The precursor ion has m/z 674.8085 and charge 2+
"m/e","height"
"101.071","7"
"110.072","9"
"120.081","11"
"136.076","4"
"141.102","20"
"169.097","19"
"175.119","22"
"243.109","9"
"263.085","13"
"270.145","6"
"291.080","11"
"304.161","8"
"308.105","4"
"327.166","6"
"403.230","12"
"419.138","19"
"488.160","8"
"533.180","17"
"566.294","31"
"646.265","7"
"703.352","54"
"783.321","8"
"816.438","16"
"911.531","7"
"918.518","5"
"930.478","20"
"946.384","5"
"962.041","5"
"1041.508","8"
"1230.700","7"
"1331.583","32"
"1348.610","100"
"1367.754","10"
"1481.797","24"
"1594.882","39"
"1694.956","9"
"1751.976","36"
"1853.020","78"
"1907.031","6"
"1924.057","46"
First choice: C(pyrocam)FQNLHYVER (0.75)
Observed mass: 1347.602 Da
Fragment assignments: y1 = 175.119, y2 = 304.161, y3 = 403.230, y4 = 566.294, y5 = 703.352, y6 = 816.438, y7 = 930.478, b2 = 291.080, b3 = 419.138, b4 = 533.180, b5 = 646.265, b6 = 783.321, b7 = 946.384, y8-17 = 1041.508, a2 = 263.085, prec = 1348.610, immonium Q = 101.071, immonium H = 110.072, immonium F = 120.081, immonium Y = 136.076

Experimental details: Sample origin: Arabidopsis thaliana. Protein digestion was performed with trypsin. Analysis was carried out on Q Exactive HF. Charge deconvolution was applied to those fragments whose charge was readable.